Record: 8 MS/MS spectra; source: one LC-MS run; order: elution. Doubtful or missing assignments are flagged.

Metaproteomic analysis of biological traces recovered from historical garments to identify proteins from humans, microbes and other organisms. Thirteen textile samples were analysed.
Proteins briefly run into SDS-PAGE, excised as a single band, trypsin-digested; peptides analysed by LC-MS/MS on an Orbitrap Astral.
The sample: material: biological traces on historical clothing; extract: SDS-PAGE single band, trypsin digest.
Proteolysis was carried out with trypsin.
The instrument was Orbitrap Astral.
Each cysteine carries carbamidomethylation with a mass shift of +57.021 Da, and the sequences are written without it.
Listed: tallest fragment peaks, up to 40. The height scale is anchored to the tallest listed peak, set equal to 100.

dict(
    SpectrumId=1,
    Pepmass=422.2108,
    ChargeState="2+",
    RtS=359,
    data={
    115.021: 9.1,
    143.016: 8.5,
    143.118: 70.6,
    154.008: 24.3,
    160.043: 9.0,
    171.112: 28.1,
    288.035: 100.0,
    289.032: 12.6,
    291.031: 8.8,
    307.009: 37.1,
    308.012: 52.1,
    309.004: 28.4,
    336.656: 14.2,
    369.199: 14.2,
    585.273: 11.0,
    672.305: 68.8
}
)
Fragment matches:
- y3 +GHR, 369.199
- y5 +TD, 585.273
- y6 +S, 672.305
- y6 2+, 336.656
- b2 +AV, 171.112
- a2, 143.118
Top candidate: AVSTDGHR at M+1
Confidence in the match: 75%

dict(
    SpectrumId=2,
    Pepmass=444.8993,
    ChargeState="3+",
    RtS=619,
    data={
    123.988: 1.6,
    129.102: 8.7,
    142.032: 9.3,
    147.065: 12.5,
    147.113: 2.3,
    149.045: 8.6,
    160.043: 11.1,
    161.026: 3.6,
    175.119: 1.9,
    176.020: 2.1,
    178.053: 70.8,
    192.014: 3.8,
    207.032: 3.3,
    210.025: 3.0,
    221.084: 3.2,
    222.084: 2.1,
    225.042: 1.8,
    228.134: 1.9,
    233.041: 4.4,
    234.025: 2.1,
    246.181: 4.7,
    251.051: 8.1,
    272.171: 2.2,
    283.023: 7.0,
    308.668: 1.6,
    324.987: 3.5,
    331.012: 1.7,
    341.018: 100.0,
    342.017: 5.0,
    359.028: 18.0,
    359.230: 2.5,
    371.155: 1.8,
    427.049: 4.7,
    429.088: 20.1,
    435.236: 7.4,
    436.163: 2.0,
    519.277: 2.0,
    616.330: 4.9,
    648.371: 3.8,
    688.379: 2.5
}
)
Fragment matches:
- y1 +K, 147.113
- y2 +V, 246.181
- y5 +TGD, 519.277
- y6 +P, 616.330
- y6 2+, 308.668
- b2 +LN, 228.134
- y1-H2O, 129.102
Top candidate: LNGKDSTPTGDVK at M+1
Confidence in the match: 80%

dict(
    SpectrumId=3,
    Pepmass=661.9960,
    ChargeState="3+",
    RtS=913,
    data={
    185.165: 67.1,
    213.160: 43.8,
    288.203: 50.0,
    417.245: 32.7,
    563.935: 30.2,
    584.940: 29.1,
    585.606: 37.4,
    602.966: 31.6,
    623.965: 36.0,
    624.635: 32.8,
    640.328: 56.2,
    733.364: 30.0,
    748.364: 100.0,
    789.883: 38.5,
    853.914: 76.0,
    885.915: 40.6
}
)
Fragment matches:
- y2 +IR, 288.203
- y3 +E, 417.245
- y12 2+, 748.364
- y14 2+ +QM[+15.9949], 885.915
- y15 3+ +V, 623.965
- b2 +IV, 213.160
- y14-CH4SO 2+, 853.914
- a2, 185.165
- precursor-CH4SO 3+, 640.328
Top candidate: IVQM[+15.9949]HANERQDLDEIR at M+1
Confidence in the match: 80%

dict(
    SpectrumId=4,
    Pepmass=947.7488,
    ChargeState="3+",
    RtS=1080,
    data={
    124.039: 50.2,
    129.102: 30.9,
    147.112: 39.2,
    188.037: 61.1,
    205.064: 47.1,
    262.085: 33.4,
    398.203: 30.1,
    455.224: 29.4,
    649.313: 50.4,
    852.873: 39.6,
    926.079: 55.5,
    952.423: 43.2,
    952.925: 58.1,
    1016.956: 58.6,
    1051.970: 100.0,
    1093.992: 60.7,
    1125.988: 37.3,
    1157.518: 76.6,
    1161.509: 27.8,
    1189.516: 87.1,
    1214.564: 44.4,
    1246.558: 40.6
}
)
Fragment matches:
- y1 +K, 147.112
- y7, 649.313
- y16 2+, 852.873
- y18 2+ +AQ, 952.423
- y23 2+, 1189.516
- b2 +GM[+15.9949], 205.064
- b3 +G, 262.085
- y1-H2O, 129.102
- b5-CH4SO, 398.203
- b6-CH4SO, 455.224
- y18 2+ isotope, 952.925
Top candidate: GM[+15.9949]GSLGAMSQAQGSSDRYFQDSSAGAEK at M+2
Confidence in the match: 90%
Intensity explained: 44%

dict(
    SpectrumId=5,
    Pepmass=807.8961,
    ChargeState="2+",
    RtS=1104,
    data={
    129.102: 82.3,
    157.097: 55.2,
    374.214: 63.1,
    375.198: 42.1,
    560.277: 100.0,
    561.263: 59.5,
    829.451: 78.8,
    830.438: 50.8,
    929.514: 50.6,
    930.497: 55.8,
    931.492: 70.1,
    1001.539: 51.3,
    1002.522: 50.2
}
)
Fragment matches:
- y3 +AQR, 374.214
- y5 +AN[+0.9840], 560.277
- y8 +GLV, 829.451
- y9 +T, 930.497
- y10 +A, 1001.539
- b2 +GV, 157.097
- a2, 129.102
Top candidate: GVGNGNDATGLVAN[+0.9840]AQR
Confidence in the match: 80%
Other candidates: GVGNGNDATGLVANAQ[+0.9840]R (10%)

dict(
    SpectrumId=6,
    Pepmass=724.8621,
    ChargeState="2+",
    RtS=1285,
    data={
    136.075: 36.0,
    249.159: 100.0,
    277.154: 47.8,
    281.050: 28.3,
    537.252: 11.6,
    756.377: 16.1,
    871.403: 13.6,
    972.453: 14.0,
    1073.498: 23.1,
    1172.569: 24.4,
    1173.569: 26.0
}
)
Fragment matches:
- y6, 756.377
- y7 +D, 871.403
- y8 +T, 972.453
- y9 +T, 1073.498
- y9 2+, 537.252
- y10 +V, 1172.569
- b2 +YI, 277.154
- a2, 249.159
- imm Y, 136.075
- y10 isotope, 1173.569
Top candidate: YIVTTDTHFSHK
Confidence in the match: 90%
Intensity explained: 92%

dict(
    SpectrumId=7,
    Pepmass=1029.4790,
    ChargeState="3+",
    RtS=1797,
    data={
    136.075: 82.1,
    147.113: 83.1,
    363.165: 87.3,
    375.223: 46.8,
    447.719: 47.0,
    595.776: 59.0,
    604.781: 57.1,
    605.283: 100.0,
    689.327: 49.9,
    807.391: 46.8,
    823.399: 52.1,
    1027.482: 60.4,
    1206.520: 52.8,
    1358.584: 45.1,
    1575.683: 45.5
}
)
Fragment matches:
- y1 +K, 147.113
- y3 +EV, 375.223
- y7, 807.391
- y9 +GY, 1027.482
- b3 +QYA, 363.165
- b7, 823.399
- imm Y, 136.075
Top candidate: QYAPYSIADQAVSVYASNEGYM[+15.9949]ADVEVK at M+2
Confidence in the match: 55%

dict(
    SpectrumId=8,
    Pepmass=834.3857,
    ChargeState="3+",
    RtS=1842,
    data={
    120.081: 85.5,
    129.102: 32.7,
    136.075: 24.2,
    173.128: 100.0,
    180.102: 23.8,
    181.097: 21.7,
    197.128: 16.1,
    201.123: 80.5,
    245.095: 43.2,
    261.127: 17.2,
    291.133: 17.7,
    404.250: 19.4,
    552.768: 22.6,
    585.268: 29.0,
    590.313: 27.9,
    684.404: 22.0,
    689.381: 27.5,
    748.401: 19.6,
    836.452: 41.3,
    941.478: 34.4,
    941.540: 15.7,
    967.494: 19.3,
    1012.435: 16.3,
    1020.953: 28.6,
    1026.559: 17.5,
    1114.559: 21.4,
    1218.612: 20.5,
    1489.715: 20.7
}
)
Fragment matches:
- y3 +KEK, 404.250
- y5 +AD, 590.313
- y6 +V, 689.381
- y7 +F, 836.452
- y8 +M, 967.494
- y9 +F, 1114.559
- y1-H2O, 129.102
- y18-H2O 2+, 1012.435
- b2-H2O, 197.128
- imm F, 120.081
- imm Y, 136.075
Top candidate: TLIMGDDYTN[+0.9840]GGFFMFVADKEK at M+1
Confidence in the match: 75%
Other candidates: TLIMGDDYTNGGFFMFVADKEK at M+2 (15%)